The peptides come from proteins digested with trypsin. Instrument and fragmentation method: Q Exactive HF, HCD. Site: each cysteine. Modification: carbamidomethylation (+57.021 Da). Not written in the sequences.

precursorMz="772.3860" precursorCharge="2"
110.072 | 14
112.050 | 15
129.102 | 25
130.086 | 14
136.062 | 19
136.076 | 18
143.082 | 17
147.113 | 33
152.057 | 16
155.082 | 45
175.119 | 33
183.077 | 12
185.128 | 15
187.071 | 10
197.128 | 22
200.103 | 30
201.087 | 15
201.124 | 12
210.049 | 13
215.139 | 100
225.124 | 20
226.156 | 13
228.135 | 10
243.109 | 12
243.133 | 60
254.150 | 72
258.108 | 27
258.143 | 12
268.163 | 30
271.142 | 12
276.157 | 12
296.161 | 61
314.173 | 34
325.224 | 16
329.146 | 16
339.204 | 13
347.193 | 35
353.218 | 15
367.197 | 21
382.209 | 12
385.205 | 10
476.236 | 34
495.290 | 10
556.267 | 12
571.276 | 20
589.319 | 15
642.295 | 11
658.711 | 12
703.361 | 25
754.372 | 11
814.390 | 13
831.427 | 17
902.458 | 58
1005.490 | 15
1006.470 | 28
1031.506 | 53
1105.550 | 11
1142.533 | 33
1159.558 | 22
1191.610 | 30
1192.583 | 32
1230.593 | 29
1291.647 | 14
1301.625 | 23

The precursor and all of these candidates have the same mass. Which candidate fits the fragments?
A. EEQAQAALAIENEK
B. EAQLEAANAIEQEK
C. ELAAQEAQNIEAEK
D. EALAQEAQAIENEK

C, peptide ELAAQEAQNIEAEK. b and y ions matched to peaks: 3 for A, 7 for B, 15 for C and 11 for D.

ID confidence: confident
Fragment annotation: 215.14: a_2; 296.16: b_3-18; 243.13: b_2; 902.46: y_8; 1031.51: y_9; 347.19: y_3; 314.17: b_3; 476.24: y_4; 147.11: y_1; 1142.53: y_10-17; 200.10: internal AQ; 1230.59: y_11; 258.11: internal QE; 703.36: y_6; 129.10: y_1-18; 1301.63: y_12; 1159.56: y_10; 367.20: b_4-18; 225.12: b_2-18; 571.28: y_10-18^2; 831.43: y_7; 143.08: internal AA; 329.15: internal AQE; 589.32: y_5; 185.13: internal LA; 201.09: internal EA; 130.09: y_1-17; 814.39: y_7-17; 276.16: y_2; 271.14: internal AAQ; 183.08: internal EA-18; 243.11: internal QN; 258.14: y_2-18; 385.21: b_4; 228.14: internal NI